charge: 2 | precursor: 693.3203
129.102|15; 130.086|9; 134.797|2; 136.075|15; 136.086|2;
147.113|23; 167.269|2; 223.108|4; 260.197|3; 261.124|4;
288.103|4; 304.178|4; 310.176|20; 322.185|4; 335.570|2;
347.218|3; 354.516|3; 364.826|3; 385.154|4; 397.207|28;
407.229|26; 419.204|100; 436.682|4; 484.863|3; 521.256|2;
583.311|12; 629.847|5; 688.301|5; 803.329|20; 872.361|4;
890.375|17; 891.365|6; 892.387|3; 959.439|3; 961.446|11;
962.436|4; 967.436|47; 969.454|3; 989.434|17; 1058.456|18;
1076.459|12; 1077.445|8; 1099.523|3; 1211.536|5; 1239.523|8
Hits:
1. RFN[Deamidated]GPDDSVSYK (98%)
PTMs: deamidation on N3 | Chemical formula: C60H88N16O22 | Calculated monoisotopic mass: 1384.6259 Da | Error: +0.1 ppm | Explained intensity: 76% | Backbone bonds with an ion: 8 of 11 | Protein match: Exosome complex component MTR3-like isoform X1 (LOC113494215, A0A7E5VIX2) | Residues: 7-18 | Precursor neutral mass: 1384.626 Da
Matched peaks:
129.102|15 y1-H2O+; 130.086|9 y1-NH3+; 134.797|2 unassigned; 136.075|15 imm. Y; 136.086|2 unassigned;
147.113|23 y1+; 167.269|2 unassigned; 223.108|4 unassigned; 260.197|3 unassigned; 261.124|4 unassigned;
288.103|4 unassigned; 304.178|4 b2+; 310.176|20 y2+; 322.185|4 unassigned; 335.570|2 unassigned;
347.218|3 unassigned; 354.516|3 unassigned; 364.826|3 unassigned; 385.154|4 unassigned; 397.207|28 y3+;
407.229|26 unassigned; 419.204|100 b3+; 436.682|4 b8-H2O++; 484.863|3 unassigned; 521.256|2 unassigned;
583.311|12 y5+; 629.847|5 unassigned; 688.301|5 b6+; 803.329|20 b7+; 872.361|4 b8-H2O+;
890.375|17 b8+; 891.365|6 unassigned; 892.387|3 unassigned; 959.439|3 unassigned; 961.446|11 unassigned;
962.436|4 unassigned; 967.436|47 y9+; 969.454|3 unassigned; 989.434|17 b9+; 1058.456|18 b10-H2O+;
1076.459|12 b10+; 1077.445|8 unassigned; 1099.523|3 unassigned; 1211.536|5 y11-H2O+; 1239.523|8 b11+

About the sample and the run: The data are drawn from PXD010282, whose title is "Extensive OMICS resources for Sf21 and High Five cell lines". Species in the dataset: Spodoptera frugiperda and Trichoplusia ni. The sample: strain: High Five; material: cells; extract: tryptic peptides, high pH reversed-phase prefractionated; method: MaxQuant Andromeda peak list, HCD FTMS. The peptides result from digestion with trypsin. Fragment m/z values are singly charged equivalents where a charge could be assigned, and as recorded otherwise.